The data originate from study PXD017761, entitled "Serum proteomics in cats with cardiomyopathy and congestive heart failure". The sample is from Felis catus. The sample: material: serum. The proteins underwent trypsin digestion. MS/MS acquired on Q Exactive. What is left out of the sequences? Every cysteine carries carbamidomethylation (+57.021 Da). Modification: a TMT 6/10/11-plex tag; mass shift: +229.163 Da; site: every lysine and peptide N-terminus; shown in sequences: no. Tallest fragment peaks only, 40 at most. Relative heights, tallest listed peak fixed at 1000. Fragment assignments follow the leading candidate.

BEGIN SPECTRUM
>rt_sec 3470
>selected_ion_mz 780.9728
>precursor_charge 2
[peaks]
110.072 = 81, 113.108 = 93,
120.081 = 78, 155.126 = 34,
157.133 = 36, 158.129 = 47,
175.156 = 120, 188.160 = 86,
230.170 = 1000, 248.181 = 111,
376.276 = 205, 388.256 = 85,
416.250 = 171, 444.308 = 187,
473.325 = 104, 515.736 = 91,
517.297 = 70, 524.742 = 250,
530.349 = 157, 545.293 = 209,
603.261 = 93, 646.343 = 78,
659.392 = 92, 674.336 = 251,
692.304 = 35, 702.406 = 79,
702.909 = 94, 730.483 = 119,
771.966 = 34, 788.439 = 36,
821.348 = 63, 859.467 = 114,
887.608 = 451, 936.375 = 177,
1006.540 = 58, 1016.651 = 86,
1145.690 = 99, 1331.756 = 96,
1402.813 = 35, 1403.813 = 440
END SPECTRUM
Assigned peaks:
| m/z | ion |
|---|---|
| 376.276 | y1 |
| 887.608 | y4 |
| 444.308 | y4^2+ |
| 1016.651 | y5 |
| 1145.690 | y6 |
| 416.250 | b1 |
| 545.293 | b2 |
| 674.336 | b3 |
| 388.256 | a1 |
| 517.297 | a2 |
| 646.343 | a3 |
| 771.966 | precursor-H2O^2+ |
| 230.170 | whole tag |
Candidate sequences:
* WEEPGKK, 0.95
Mods: only the fixed ones | Chemical formula: C64[13C]12H120N13[15N]3O18 | Calculated monoisotopic mass: 1559.9280 Da | Mass error: +1.9 ppm | Share of listed intensity explained: 51% | Protein's organism: Felis catus